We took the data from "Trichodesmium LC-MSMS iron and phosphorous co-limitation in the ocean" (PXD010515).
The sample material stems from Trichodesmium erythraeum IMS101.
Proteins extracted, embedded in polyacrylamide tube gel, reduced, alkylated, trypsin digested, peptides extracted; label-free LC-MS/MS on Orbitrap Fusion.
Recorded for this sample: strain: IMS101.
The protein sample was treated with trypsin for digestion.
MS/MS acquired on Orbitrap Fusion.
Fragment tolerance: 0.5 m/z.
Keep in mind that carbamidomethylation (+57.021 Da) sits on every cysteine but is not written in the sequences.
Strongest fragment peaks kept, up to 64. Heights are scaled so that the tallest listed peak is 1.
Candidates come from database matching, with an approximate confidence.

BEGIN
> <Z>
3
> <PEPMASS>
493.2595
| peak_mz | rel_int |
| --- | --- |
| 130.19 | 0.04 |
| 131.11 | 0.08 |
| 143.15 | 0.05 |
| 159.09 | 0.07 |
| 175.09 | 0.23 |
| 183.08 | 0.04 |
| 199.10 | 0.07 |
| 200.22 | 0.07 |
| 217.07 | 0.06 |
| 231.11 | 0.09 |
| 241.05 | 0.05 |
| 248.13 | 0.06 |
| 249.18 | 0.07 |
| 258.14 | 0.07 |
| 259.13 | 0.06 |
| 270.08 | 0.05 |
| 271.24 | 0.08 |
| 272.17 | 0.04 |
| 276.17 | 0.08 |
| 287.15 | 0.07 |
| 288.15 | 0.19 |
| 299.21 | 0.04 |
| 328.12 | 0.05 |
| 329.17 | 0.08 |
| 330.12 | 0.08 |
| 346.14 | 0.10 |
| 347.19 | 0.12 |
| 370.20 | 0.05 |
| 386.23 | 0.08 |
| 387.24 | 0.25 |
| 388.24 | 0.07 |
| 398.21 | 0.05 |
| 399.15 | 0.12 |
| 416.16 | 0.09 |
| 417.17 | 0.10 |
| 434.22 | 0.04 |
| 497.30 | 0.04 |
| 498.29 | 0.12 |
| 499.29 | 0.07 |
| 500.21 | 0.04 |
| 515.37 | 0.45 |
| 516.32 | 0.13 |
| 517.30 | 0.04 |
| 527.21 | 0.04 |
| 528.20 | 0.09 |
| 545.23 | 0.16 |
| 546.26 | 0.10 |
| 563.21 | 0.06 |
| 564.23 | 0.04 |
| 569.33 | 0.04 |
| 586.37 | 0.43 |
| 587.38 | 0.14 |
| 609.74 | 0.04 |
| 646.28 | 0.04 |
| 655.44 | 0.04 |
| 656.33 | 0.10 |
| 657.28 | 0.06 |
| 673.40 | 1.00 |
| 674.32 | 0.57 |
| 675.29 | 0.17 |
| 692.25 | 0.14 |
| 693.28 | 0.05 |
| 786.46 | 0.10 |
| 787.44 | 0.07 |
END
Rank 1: QFASEEISAQVLR, confident, 99%
Chemical formula: C64H104N18O22
Monoisotopic mass: 1476.7573 Da
Matched intensity: 69%
Backbone bonds with an ion: 11 of 12
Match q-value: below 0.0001
Protein match: Chaperone protein DnaK (dnaK, Q116E2)
Position in protein: 108-120
Observed mass: 1476.757 Da
Labelled peaks:
- 175.09: y1
- 248.13: a2
- 276.17: b2
- 288.15: y2
- 329.17: b3-H2O
- 347.19: b3
- 370.20: y3-NH3
- 387.24: y3
- 388.24: y3 isotope
- 416.16: b4-H2O
- 417.17: b4-NH3
- 434.22: b4
- 497.30: y4-H2O
- 498.29: y4-NH3
- 515.37: y4
- 516.32: y4 isotope
- 545.23: b5-H2O
- 563.21: b5
- 569.33: y5-NH3
- 586.37: y5
- 587.38: y5 isotope
- 656.33: y6-NH3
- 657.28: y6-NH3 isotope
- 673.40: y6
- 674.32: y6 isotope
- 692.25: b6
- 693.28: b6 isotope
- 786.46: y7
- 787.44: y7 isotope